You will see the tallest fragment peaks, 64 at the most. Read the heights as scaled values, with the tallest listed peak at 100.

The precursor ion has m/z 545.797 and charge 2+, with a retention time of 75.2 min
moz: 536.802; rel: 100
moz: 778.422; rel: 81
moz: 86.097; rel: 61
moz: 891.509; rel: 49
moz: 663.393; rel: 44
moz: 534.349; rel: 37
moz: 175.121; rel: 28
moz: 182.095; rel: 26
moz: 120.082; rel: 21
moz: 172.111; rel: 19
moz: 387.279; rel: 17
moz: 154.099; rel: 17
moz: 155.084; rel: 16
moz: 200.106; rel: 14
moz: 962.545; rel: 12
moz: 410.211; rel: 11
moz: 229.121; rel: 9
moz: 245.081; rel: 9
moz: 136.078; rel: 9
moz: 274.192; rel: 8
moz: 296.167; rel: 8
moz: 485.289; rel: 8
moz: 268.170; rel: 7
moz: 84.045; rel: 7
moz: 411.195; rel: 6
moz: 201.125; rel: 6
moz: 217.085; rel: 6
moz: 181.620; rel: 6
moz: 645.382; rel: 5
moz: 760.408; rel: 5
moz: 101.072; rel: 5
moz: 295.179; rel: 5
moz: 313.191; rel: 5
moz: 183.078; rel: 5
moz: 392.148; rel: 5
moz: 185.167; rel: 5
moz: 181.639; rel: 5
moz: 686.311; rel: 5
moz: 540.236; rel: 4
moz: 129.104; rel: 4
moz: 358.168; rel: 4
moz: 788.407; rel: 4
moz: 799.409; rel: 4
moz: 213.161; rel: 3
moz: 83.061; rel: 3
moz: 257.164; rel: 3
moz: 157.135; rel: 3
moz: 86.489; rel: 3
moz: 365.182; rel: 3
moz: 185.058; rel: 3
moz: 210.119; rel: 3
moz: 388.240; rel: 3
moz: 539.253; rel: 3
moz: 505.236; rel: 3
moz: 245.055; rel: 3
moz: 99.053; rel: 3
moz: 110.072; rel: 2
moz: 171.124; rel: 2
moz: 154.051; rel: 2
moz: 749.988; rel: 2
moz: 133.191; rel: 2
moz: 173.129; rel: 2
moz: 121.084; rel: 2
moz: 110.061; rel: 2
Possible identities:
1) QAIDEFLVR	very strong
PTMs: none | Theoretical neutral mass: 1089.5819 Da | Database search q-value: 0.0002 | Neutral mass: 1089.579 Da | Order taken from the database: none
Explained peaks:
moz: 536.802; rel: 100; ann: prec-H2O++
moz: 778.422; rel: 81; ann: y6+
moz: 86.097; rel: 61; ann: Imm-L/I
moz: 891.509; rel: 49; ann: y7+
moz: 663.393; rel: 44; ann: y5+
moz: 534.349; rel: 37; ann: y4+
moz: 175.121; rel: 28; ann: y1+
moz: 182.095; rel: 26; ann: b2-H2O+
moz: 120.082; rel: 21; ann: Imm-F
moz: 172.111; rel: 19; ann: a2+
moz: 387.279; rel: 17; ann: y3+
moz: 154.099; rel: 17; ann: unassigned
moz: 155.084; rel: 16; ann: unassigned
moz: 200.106; rel: 14; ann: b2+
moz: 962.545; rel: 12; ann: y8+
moz: 410.211; rel: 11; ann: b4-H2O+
moz: 229.121; rel: 9; ann: ID internal
moz: 245.081; rel: 9; ann: DE internal
moz: 136.078; rel: 9; ann: unassigned
moz: 274.192; rel: 8; ann: y2+
moz: 296.167; rel: 8; ann: b3-NH3+
moz: 485.289; rel: 8; ann: unassigned
moz: 268.170; rel: 7; ann: unassigned
moz: 84.045; rel: 7; ann: Imm-E-H2O
moz: 411.195; rel: 6; ann: b4-NH3+
moz: 201.125; rel: 6; ann: ID-CO internal
moz: 217.085; rel: 6; ann: DE-CO internal
moz: 181.620; rel: 6; ann: unassigned
moz: 645.382; rel: 5; ann: y5-H2O+
moz: 760.408; rel: 5; ann: y6-H2O+
moz: 101.072; rel: 5; ann: a1+
moz: 295.179; rel: 5; ann: b3-H2O+
moz: 313.191; rel: 5; ann: b3+
moz: 183.078; rel: 5; ann: b2-NH3+
moz: 392.148; rel: 5; ann: unassigned
moz: 185.167; rel: 5; ann: LV-CO internal
moz: 181.639; rel: 5; ann: unassigned
moz: 686.311; rel: 5; ann: unassigned
moz: 540.236; rel: 4; ann: b5-NH3+
moz: 129.104; rel: 4; ann: unassigned
moz: 358.168; rel: 4; ann: IDE internal
moz: 788.407; rel: 4; ann: unassigned
moz: 799.409; rel: 4; ann: b7-H2O+
moz: 213.161; rel: 3; ann: LV internal
moz: 83.061; rel: 3; ann: unassigned
moz: 257.164; rel: 3; ann: y2-NH3+
moz: 157.135; rel: 3; ann: unassigned
moz: 86.489; rel: 3; ann: unassigned
moz: 365.182; rel: 3; ann: unassigned
moz: 185.058; rel: 3; ann: unassigned
moz: 210.119; rel: 3; ann: unassigned
moz: 388.240; rel: 3; ann: unassigned
moz: 539.253; rel: 3; ann: b5-H2O+
moz: 505.236; rel: 3; ann: IDEF internal
moz: 245.055; rel: 3; ann: unassigned
moz: 99.053; rel: 3; ann: unassigned
moz: 110.072; rel: 2; ann: unassigned
moz: 171.124; rel: 2; ann: unassigned
moz: 154.051; rel: 2; ann: unassigned
moz: 749.988; rel: 2; ann: unassigned
moz: 133.191; rel: 2; ann: unassigned
moz: 173.129; rel: 2; ann: unassigned
moz: 121.084; rel: 2; ann: Imm-F isotope
moz: 110.061; rel: 2; ann: unassigned

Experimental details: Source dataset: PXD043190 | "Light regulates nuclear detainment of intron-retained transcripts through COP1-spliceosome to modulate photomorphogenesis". The sample was sourced from Arabidopsis thaliana. Recorded for this sample: genotype: DCS2 overexpression (YFP tag); treatment: immunoprecipitation bait DCS2 (YFP tag). Proteins were subjected to digestion with trypsin. Instrument: Orbitrap Fusion (fragmentation by HCD).